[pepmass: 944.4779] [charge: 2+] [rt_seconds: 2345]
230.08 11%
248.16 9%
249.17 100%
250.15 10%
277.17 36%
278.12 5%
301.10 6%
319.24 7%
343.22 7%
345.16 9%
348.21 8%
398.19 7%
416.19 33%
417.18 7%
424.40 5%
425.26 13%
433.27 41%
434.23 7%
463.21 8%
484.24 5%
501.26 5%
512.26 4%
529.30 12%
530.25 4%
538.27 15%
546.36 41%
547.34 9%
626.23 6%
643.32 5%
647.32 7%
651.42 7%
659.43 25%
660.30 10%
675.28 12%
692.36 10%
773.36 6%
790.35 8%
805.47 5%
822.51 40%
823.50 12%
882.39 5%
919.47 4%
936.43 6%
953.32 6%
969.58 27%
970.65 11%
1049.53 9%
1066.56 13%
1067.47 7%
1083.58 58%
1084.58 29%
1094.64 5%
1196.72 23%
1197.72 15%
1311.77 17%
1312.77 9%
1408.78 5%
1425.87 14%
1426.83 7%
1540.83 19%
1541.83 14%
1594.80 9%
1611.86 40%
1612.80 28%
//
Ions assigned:
m/z 248.16: y2
m/z 319.24: y3
m/z 433.27: y4
m/z 546.36: y5
m/z 659.43: y6
m/z 822.51: y7
m/z 969.58: y8
m/z 1083.58: y9
m/z 1196.72: y10
m/z 1311.77: y11
m/z 1425.87: y12
m/z 1540.83: y13
m/z 1611.86: y14
m/z 277.17: b2
m/z 348.21: b3
m/z 463.21: b4
m/z 692.36: b6
m/z 919.47: b8
m/z 1066.56: b9
m/z 416.19: y4-NH3
m/z 529.30: y5-NH3
m/z 1408.78: y12-NH3
m/z 1594.80: y14-NH3
m/z 675.28: b6-NH3
m/z 1049.53: b9-NH3
m/z 249.17: a2
m/z 417.18: y4-NH3 iso1
m/z 434.23: y4 iso1
m/z 530.25: y5-NH3 iso1
m/z 547.34: y5 iso1
m/z 660.30: y6 iso1
m/z 823.50: y7 iso1
m/z 970.65: y8 iso1
m/z 1067.47: b9 iso1
m/z 1084.58: y9 iso1
m/z 1197.72: y10 iso1
m/z 1312.77: y11 iso1
m/z 1426.83: y12 iso1
m/z 1541.83: y13 iso1
m/z 1612.80: y14 iso1
Best hit: YIADNDINFYIINATK (secure)
Mods: none
Formula: C87H130N20O27
Theoretical neutral mass: 1886.9414 Da
Mass error: -0.1 ppm
Bond coverage: 13 of 15
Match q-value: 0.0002
Neutral mass: 1886.941 Da
Stretches of unproven order: Y1-I2, T15-K16

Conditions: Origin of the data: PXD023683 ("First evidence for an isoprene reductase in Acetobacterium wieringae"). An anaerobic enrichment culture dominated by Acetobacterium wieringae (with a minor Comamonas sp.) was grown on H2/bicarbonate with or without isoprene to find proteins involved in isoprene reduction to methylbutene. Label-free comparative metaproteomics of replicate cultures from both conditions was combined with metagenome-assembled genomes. The sample: organism: enrichment culture (Acetobacterium wieringae and Comamonas sp.); material: cells; medium: H2/bicarbonate minimal medium; treatment: no isoprene; time: 10 days. Proteins were subjected to digestion with trypsin. The mass spectrometer used was Orbitrap Fusion Lumos, with HCD as the fragmentation method. MS2 resolution: low (0.5 m/z tolerance).